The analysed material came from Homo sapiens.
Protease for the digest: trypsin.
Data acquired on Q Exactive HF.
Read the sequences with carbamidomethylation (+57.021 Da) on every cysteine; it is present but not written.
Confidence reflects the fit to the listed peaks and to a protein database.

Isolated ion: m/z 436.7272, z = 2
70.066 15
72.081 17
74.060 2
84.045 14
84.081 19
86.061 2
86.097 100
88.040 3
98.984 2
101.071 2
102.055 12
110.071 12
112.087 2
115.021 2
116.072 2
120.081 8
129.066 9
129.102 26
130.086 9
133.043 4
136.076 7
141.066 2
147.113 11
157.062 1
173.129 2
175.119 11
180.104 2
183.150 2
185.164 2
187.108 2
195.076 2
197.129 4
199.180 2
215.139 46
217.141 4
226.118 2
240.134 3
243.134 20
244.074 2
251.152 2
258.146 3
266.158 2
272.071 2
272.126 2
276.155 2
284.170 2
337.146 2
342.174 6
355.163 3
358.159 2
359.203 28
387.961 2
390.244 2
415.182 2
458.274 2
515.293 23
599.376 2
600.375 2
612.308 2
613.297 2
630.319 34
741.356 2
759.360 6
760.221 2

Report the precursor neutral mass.
A neutral mass of 871.440 Da follows from (m/z − 1.00728) × 2.

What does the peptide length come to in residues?
8 residues in total.

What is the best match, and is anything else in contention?
LEDGVPSR
Match probability: 0.99
Next best: none in contention

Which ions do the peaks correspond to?
P immonium 70.066, V immonium 72.081, E-H2O immonium 84.045, L/I immonium 86.097, D immonium 88.040, E immonium 102.055, R-NH3 immonium 112.087, y1 175.119, internal VP 197.129, a2 215.139, b2 243.134, y5++ 258.146, internal DGV 272.126, y3-NH3 342.174, b3 358.159, y3 359.203, b4 415.182, y4 458.274, y5 515.293, y6-H2O 612.308, y6-NH3 613.297, y6 630.319, y7-H2O 741.356, y7 759.360

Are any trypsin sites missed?
None present.

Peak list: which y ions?
y1, y3, y4, y5, y6 and y7.

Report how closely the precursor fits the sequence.
Against the calculated m/z of 436.7272, the error is -0.1 ppm.